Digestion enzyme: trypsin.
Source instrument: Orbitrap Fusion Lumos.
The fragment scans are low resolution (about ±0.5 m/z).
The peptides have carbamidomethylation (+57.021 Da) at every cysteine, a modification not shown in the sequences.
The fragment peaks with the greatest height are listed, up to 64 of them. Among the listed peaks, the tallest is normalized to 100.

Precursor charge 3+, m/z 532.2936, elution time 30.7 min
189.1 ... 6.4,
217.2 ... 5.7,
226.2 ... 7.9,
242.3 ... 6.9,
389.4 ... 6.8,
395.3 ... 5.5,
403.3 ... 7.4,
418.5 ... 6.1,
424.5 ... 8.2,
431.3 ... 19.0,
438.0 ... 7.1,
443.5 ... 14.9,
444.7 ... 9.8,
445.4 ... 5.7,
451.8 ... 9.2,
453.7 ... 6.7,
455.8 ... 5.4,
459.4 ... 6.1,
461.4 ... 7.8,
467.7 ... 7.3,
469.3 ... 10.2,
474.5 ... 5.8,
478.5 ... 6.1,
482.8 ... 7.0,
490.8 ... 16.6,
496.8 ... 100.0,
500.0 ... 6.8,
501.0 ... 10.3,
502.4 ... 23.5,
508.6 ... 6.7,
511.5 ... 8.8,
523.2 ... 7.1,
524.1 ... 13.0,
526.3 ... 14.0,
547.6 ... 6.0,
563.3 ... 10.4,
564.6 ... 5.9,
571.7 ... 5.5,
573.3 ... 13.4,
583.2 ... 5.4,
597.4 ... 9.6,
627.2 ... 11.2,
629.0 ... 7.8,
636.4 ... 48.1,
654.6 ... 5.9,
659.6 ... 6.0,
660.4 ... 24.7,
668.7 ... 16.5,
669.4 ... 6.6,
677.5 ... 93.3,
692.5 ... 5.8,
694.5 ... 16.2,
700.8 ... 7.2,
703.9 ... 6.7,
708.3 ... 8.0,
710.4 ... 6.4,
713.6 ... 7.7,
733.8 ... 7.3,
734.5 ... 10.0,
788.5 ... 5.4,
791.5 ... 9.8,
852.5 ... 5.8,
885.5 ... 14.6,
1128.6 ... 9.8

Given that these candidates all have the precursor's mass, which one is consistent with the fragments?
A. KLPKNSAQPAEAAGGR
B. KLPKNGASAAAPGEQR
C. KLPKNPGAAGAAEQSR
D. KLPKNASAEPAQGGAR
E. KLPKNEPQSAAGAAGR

E. Matching b and y ions: 12 for A, 10 for B, 11 for C, 8 for D and 18 for E.

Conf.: 0.99
Ion assignments: 431.3 y5 | 502.4 y6 | 573.3 y7 | 660.4 y8 | 788.5 y9 | 885.5 y10 | 443.5 y10 2+ | 1128.6 y12 | 629.0 y13 2+ | 677.5 y14 2+ | 242.3 b2 | 710.4 b6 | 547.6 b10 2+ | 692.5 b6-H2O | 526.3 precursor-H2O 3+